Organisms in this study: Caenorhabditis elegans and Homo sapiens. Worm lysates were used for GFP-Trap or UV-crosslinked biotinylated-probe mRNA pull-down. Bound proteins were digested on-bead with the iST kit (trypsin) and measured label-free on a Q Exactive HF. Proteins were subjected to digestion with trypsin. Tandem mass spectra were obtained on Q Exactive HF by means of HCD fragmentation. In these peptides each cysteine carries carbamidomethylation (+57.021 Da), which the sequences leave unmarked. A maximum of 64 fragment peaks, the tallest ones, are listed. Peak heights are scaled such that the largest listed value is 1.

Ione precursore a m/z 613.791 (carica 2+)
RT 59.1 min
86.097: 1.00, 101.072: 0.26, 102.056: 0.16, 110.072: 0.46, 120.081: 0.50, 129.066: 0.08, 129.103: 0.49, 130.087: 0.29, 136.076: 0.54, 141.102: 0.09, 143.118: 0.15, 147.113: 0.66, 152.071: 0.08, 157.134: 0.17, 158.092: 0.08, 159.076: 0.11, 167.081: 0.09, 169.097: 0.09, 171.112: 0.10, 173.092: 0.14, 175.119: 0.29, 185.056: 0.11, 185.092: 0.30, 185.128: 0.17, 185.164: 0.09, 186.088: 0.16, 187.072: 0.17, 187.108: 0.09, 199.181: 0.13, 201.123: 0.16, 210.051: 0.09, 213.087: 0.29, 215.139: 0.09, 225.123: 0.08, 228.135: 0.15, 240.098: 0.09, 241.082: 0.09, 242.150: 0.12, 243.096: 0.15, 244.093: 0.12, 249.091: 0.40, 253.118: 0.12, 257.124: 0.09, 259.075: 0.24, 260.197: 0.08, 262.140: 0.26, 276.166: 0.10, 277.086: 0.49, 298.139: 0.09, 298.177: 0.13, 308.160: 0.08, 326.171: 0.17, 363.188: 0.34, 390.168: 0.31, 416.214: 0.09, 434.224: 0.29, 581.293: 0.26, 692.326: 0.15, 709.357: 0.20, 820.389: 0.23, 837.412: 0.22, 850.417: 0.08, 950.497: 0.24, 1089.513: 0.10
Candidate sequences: {"M[Oxidation]ELQQFATDK": "99%"}
PTMs: oxidation on M1 | Intensity explained: 60% | Backbone bonds with an ion: 8 of 9 | Protein's organism: Caenorhabditis elegans | Precursor neutral mass: 1225.567 Da
Fragment matches:
- 86.097: imm. L/I
- 101.072: imm. Q
- 102.056: imm. E
- 120.081: imm. F
- 129.103: y1-H2O
- 130.087: y1-NH3
- 147.113: y1
- 173.092: internal AT
- 213.087: b2-CH4SO
- 242.150: internal LQ
- 249.091: a2
- 257.124: internal QQ
- 259.075: b2-H2O
- 262.140: y2
- 277.086: b2
- 326.171: b3-CH4SO
- 363.188: y3
- 390.168: b3
- 416.214: y4-H2O
- 434.224: y4
- 581.293: y5
- 692.326: y6-NH3
- 709.357: y6
- 820.389: y7-NH3
- 837.412: y7
- 950.497: y8